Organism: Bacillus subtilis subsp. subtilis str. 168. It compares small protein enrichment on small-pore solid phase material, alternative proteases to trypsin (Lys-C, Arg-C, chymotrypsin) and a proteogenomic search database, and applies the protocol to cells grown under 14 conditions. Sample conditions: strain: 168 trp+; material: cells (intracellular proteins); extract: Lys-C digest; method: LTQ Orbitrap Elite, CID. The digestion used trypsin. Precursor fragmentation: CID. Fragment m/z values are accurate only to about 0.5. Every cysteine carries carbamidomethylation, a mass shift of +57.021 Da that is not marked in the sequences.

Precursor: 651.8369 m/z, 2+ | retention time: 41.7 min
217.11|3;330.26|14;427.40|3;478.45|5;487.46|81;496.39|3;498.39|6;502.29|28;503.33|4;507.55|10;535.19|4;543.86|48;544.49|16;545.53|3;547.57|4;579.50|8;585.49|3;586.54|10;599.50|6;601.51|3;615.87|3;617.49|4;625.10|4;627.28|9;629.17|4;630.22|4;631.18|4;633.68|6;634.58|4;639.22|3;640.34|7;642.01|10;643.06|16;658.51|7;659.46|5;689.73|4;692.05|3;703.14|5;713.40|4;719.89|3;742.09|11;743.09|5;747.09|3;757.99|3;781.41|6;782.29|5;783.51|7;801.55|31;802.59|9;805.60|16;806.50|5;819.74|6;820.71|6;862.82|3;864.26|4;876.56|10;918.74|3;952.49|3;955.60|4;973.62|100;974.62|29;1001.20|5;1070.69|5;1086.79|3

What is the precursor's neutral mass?
M = (m/z − 1.00728) × 2 = 1301.659 Da.

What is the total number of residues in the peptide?
Its length is 12 residues.

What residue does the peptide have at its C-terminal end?
Leucine or isoleucine, L/I.

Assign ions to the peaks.
502.29 → y5
658.51 → y6
805.60 → y7
876.56 → y8
973.62 → y9
487.46 → y9 2+
1086.79 → y10
543.86 → y10 2+
601.51 → y11 2+
217.11 → b2
330.26 → b3
427.40 → b4
498.39 → b5
801.55 → b7
1070.69 → b10
586.54 → b11 2+
627.28 → b6-H2O
783.51 → b7-H2O
643.06 → precursor-H2O 2+
503.33 → y5 isotope
802.59 → b7 isotope
806.50 → y7 isotope
974.62 → y9 isotope

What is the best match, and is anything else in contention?
TDLPAFRPGDTL (prob. 0.99)

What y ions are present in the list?
y5, y6, y7, y8, y9, y10 and y11.

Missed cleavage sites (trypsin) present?
Zero missed sites.